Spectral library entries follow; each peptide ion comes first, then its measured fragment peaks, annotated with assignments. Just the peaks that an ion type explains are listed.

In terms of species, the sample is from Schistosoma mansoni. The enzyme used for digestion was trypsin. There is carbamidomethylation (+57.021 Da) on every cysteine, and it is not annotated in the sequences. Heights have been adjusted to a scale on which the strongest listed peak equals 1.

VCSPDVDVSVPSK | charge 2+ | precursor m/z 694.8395
129.102|0.13 (y(1)-H2O)
133.043|0.10 (imm C(cam))
147.113|0.13 (y(1))
185.092|0.11 (internal-SP)
213.087|0.17 (internal-PD)
232.111|0.24 (a(2))
234.145|0.13 (y(2))
248.070|0.10 (internal-CS)
260.106|0.47 (b(2))
282.108|0.14 (internal-SPD-H2O)
300.119|0.11 (internal-SPD)
312.155|0.15 (internal-PDV)
331.197|1.00 (y(3))
347.139|0.11 (b(3))
427.183|0.49 (internal-PDVD)
430.267|0.11 (y(4))
517.299|0.24 (y(5))
526.251|0.19 (internal-PDVDV)
613.282|0.21 (internal-PDVDVS)
616.367|0.19 (y(6))
731.393|0.32 (y(7))
830.464|0.25 (y(8))
945.490|0.16 (y(9))
1042.541|0.71 (y(10))
1129.574|0.52 (y(11))
How sure: very high

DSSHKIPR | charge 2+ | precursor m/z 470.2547
70.066|0.18 (imm P)
84.081|0.17 (imm K-NH3)
110.072|0.70 (imm H)
175.071|0.11 (a(2))
175.119|0.11 (y(1))
272.171|0.16 (y(2))
385.255|0.51 (y(3))
513.351|1.00 (y(4))
555.249|0.11 (b(5))
650.408|0.11 (y(5))
737.442|0.13 (y(6))
How sure: very high